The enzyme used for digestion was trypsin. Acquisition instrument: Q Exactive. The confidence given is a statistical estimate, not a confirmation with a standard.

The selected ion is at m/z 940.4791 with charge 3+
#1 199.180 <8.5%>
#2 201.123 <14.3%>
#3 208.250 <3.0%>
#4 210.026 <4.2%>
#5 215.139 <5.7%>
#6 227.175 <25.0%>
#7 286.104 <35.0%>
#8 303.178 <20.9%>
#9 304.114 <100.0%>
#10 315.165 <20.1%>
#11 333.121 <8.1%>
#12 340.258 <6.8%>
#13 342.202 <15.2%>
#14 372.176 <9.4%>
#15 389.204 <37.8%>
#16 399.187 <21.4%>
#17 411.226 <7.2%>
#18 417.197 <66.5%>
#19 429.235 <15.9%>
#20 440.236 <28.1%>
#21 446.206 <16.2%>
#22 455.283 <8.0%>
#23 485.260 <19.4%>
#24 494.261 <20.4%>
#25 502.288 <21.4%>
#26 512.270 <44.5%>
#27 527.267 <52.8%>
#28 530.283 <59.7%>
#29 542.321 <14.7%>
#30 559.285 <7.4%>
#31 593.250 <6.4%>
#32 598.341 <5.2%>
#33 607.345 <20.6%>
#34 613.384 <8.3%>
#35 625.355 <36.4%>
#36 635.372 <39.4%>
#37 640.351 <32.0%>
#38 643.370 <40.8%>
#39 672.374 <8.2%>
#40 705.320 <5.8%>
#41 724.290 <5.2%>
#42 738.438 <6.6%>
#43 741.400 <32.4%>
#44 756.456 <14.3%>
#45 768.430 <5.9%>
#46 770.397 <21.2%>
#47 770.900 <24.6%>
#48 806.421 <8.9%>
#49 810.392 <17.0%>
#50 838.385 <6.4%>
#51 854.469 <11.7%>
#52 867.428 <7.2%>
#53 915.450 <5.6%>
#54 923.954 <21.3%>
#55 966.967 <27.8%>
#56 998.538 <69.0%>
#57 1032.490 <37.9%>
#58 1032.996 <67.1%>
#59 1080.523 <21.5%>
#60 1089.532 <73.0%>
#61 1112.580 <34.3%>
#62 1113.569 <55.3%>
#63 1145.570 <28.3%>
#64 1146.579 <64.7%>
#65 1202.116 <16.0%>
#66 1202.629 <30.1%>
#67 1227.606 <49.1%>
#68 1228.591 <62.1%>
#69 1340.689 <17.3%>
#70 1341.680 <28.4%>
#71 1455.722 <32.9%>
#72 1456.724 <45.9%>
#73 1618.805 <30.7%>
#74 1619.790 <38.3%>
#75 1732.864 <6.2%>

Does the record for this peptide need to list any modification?
None to report.

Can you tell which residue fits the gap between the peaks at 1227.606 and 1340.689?
Difference 113.083, in line with leucine or isoleucine (L/I) (residue mass 113.084).

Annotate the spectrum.
y(2): 303.18
y(3): 440.24
y(4): 527.27
y(5): 640.35
y(6): 741.40
y(9): 998.54
y(10): 1112.58
y(11): 1227.61
y(12): 1340.69
y(13): 1455.72
y(17) 2+: 966.97
y(18) 2+: 1032.49
y(20) 2+: 1145.57
y(21) 2+: 1202.12
b(3): 304.11
b(4): 417.20
b(5): 530.28
b(6): 643.37
b(7): 756.46
y(19)-NH3 2+: 1080.52
b(3)-H2O: 286.10
b(4)-H2O: 399.19
b(5)-H2O: 512.27
b(6)-H2O: 625.36
b(7)-H2O: 738.44
a(4): 389.20
a(5): 502.29
int LL-CO: 199.18
int SL: 201.12
int LT: 215.14
int LL: 227.18
int SNL: 315.17
int MSN: 333.12
int LLL: 340.26
int DLL: 342.20
int SDLL: 429.24
int LMSN: 446.21
int DLLL: 455.28
y(18) 2+ isotope: 1033.00
y(13) isotope: 1456.72

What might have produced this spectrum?
1. TSDLLLLMSNLYDIDNGSLTLSHQR | 99%

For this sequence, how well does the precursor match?
m/z (calc) = 940.4796; error = -0.6 ppm.

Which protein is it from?
UTP--glucose-1-phosphate uridylyltransferase (rml-1, Q9XUS5), residues 412 to 436.

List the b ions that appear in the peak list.
b3, b4, b5, b6 and b7.

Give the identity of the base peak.
For m/z 304.114, the assignment is b(3): the first 3 residues (TSD), charge 1+.